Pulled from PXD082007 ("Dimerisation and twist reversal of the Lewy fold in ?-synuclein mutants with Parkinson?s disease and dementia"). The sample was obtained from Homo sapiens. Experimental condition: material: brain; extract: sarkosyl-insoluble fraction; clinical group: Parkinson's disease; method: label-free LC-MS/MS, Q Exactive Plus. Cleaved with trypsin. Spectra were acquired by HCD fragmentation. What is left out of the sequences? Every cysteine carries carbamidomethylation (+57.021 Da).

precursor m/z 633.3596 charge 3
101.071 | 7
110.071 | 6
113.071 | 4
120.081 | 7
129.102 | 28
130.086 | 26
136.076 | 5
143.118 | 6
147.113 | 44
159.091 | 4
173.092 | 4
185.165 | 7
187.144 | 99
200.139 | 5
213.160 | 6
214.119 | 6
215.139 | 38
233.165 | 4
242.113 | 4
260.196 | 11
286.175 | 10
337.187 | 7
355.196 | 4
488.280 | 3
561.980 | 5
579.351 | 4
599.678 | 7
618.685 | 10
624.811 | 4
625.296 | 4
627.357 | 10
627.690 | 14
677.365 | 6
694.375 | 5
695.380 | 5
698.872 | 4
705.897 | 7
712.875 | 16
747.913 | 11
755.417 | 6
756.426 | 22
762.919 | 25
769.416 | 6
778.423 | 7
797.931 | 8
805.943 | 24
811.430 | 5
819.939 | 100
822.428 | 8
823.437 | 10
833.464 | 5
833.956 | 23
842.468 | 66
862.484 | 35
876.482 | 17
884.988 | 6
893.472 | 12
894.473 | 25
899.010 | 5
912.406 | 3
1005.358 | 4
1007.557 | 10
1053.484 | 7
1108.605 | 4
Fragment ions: y1 +K (147.113), y2 +I (260.196), y4 +NN (488.280), y13++ (756.426), y15++ +AT (842.468), y15+++ (561.980), y16++ +L (899.010), y16+++ (599.678), b2 +TL (215.139), b3 +A (286.175), b13++ (705.897), b14++ +N (762.919), b15++ +N (819.939), b16++ +I (876.482), y1-H2O (129.102), y1-NH3 (130.086), y13-NH3++ (747.913), y15-H2O++ (833.464), y15-NH3++ (833.956), b15-NH3++ (811.430), a2 (187.144), precursor-H2O+++ (627.357), int. AT (173.092), precursor-H2O+++ M+1 (627.690)
Sequences that fit:
- TLATPAVRRLAMENNIK - 99%
Elemental formula: C81H144N26O24S
Calculated mass: 1897.0568 Da
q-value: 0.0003
Protein match: Lipoamide acyltransferase component of branched-chain alpha-keto acid dehydrogenase complex, mitochondrial (DBT, P11182)
Species: Homo sapiens
Measured neutral mass: 1897.057 Da
Residues whose order the peaks leave open: P5-E13